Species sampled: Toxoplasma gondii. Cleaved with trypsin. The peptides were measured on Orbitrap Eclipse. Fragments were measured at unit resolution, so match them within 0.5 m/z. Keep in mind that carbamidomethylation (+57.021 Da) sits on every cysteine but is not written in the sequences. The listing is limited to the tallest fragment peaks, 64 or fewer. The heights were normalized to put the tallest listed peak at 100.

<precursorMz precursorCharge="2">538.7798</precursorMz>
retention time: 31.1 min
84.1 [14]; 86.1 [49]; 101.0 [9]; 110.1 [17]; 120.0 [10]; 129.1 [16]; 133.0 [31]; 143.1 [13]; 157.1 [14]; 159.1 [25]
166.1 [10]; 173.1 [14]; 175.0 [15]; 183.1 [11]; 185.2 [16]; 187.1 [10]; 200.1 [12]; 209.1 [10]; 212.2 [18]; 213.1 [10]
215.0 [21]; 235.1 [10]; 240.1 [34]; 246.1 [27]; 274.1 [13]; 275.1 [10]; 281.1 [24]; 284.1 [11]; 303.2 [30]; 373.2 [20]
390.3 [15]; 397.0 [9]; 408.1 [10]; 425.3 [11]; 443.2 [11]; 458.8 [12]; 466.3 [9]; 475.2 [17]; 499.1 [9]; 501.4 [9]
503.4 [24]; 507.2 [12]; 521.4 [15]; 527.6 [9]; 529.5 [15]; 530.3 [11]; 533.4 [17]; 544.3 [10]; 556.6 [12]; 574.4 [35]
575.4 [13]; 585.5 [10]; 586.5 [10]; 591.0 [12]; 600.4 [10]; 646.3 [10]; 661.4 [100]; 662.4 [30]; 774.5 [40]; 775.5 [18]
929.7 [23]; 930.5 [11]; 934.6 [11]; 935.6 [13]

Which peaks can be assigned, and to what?
175.0 y1 +R, 390.3 y3 +TN, 574.4 y5 +AL, 661.4 y6 +S, 774.5 y7 +L, 934.6 y8 +C, 143.1 b2 +AA, 303.2 b3 +C, 373.2 y3-NH3, 86.1 imm L/I, 575.4 y5 iso1, 662.4 y6 iso1, 775.5 y7 iso1

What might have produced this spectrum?
  AACLSALTNR	0.99

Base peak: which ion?
The ion at m/z 661.4 is y6, corresponding to the last 6 residues (SALTNR), charge 1+.

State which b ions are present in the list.
b2 and b3.